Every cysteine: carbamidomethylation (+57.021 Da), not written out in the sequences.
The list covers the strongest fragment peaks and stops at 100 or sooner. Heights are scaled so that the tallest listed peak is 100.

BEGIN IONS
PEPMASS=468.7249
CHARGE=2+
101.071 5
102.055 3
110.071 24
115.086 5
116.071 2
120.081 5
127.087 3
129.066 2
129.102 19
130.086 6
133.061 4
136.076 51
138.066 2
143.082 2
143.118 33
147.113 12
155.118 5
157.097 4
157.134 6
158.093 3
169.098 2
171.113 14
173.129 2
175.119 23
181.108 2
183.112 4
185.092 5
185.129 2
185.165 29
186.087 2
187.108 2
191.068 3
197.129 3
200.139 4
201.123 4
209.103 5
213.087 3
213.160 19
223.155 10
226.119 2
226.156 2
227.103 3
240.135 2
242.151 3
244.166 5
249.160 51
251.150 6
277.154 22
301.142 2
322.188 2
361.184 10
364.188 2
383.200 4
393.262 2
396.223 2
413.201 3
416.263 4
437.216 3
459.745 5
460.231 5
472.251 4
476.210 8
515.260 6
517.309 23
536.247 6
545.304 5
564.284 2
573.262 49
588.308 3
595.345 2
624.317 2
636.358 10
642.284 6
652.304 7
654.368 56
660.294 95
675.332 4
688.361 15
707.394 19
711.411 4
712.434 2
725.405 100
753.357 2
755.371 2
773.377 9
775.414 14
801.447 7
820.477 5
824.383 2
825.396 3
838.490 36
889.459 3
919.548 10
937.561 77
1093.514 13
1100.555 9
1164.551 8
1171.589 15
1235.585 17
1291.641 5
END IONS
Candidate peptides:
1) YLSPDADR, probability 99%
PTMs: none; Calculated monoisotopic mass: 935.4349 Da; Share of listed intensity explained: 29%; Backbone bonds with an ion: 6 of 7; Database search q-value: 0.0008; Neutral mass: 935.435 Da; Order not shown by the fragments: A6-D7
Explained peaks:
136.076: imm Y
158.093: y1-NH3
175.119: y1
249.160: a2
277.154: b2
361.184: y3
364.188: b3
413.201: int(LSPD)
476.210: y4
573.262: y5
642.284: y6-H2O
660.294: y6
755.371: y7-H2O
773.377: y7

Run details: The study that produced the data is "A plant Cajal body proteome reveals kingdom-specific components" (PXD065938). Sample: Nicotiana benthamiana. Conditions of this sample: material: leaf nuclear fractions and isolated Cajal bodies; extract: fluorescence-activated sorted nuclei and particles, crosslink reversed; method: label-free, Orbitrap Exploris 480, top20 HCD; pooled peak list. Protein cleavage by trypsin. The software merged each recognised isotope cluster into one peak at charge 1.